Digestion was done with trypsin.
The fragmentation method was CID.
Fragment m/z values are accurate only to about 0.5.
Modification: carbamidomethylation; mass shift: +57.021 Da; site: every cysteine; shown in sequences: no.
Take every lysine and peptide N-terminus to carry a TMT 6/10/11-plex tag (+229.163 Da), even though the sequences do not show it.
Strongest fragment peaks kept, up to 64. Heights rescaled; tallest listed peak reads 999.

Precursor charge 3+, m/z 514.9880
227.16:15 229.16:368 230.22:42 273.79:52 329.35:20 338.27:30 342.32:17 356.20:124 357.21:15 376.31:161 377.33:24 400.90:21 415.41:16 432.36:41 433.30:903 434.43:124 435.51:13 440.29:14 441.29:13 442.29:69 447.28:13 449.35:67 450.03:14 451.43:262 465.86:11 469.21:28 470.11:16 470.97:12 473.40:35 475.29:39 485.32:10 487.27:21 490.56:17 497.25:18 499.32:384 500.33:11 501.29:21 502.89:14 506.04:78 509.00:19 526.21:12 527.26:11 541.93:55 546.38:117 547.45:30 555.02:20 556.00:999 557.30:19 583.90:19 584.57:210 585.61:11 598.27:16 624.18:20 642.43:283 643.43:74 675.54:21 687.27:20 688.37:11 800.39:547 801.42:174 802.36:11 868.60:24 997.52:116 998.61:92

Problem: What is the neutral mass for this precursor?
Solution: Taking the proton mass 1.00728 off the m/z and then multiplying by 3 gives 1541.942 Da.

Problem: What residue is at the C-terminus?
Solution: K = lysine.

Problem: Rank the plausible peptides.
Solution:
- LVSIPEEIGK (confidence 99%)

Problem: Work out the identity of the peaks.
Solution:
- y3 2+, 273.79
- y4 2+, 338.27
- y1, 376.31
- y1 isotope, 377.33
- y2, 433.30
- y2 isotope, 434.43
- b2, 442.29
- y6 2+, 451.43
- b7 2+, 499.32
- a3, 501.29
- y3, 546.38
- y3 isotope, 547.45
- b8 2+, 556.00
- b9 2+, 584.57
- b4, 642.43
- b4 isotope, 643.43
- y4, 675.54
- b6, 868.60
- b7, 997.52
- b7 isotope, 998.61